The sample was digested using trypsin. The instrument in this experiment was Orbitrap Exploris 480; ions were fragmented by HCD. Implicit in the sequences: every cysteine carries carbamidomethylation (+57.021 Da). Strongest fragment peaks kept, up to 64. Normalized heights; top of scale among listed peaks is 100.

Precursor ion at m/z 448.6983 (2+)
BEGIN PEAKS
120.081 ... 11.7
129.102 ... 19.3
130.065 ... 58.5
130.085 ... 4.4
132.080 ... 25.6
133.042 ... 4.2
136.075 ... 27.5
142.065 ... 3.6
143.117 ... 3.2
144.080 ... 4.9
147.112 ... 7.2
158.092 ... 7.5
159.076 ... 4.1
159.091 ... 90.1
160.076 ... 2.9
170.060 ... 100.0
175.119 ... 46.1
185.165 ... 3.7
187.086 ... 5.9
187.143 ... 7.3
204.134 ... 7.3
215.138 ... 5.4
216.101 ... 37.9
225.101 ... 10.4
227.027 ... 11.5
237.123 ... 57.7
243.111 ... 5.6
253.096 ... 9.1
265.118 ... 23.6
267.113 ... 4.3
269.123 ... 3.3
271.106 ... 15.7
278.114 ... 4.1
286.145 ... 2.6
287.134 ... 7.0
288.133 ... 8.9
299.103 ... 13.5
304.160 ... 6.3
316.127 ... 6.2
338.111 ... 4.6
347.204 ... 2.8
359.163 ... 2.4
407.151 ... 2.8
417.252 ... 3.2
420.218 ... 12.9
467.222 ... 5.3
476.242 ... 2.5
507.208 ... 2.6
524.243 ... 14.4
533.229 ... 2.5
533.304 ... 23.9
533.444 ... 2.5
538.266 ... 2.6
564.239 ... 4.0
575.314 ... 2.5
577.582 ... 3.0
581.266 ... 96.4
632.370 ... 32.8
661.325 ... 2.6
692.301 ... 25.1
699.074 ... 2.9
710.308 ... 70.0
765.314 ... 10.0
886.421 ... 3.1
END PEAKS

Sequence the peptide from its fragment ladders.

Precursor record: m/z 448.6983 | charge 2+ | neutral mass 895.382 Da.

The y ions, taken from the C-terminus, build up from water plus a proton (19.018):
y1 175.119: +156.101 = R
y2 304.160: +129.041 = E
y3 467.222: +163.062 = Y
y4 524.243: +57.021 = G
y5 581.266: +57.023 = G
y6 710.308: +129.042 = E
From the final y ion to the full peptide (MH+): 186.08 = W

Matched to WEGGYER, 895.382 Da calc.

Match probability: 0.99
Assigned peaks: 136.075 is imm Y; 158.092 is y1-NH3; 159.091 is imm W; 175.119 is y1; 278.114 is int GGY; 287.134 is y2-NH3; 288.133 is a2; 304.160 is y2; 316.127 is b2; 407.151 is int EGGY; 467.222 is y3; 524.243 is y4; 564.239 is y5-NH3; 581.266 is y5; 692.301 is y6-H2O; 710.308 is y6